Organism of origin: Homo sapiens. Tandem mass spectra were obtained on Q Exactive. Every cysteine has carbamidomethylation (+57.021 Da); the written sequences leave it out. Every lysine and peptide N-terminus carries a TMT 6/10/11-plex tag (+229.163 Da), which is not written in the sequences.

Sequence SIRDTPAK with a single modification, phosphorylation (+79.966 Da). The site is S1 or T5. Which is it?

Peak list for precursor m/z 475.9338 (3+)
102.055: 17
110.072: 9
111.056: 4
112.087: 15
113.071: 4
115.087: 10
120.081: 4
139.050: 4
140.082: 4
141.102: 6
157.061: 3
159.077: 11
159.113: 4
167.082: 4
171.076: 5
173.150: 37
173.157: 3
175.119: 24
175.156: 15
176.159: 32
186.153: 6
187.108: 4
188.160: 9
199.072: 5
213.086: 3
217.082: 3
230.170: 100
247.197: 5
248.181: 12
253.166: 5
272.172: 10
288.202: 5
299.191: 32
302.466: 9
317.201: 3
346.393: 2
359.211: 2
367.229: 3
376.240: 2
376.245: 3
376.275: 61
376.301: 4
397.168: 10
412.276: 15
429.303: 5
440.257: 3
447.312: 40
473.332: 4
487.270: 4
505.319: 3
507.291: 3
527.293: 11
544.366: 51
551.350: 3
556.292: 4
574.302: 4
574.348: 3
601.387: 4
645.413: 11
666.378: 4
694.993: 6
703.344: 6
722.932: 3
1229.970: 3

Answer: S1 (S(+79.97)IRDTPAK). The ions b1 at 397.168 and y4 at 645.413 fit S1 and not T5.

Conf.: secure
Peak labels:
m/z 112.087: R-17 immonium
m/z 230.170: intact tag
m/z 376.275: y1
m/z 397.168: b1
m/z 412.276: b2-98
m/z 429.303: y2-18
m/z 447.312: y2
m/z 544.366: y3
m/z 645.413: y4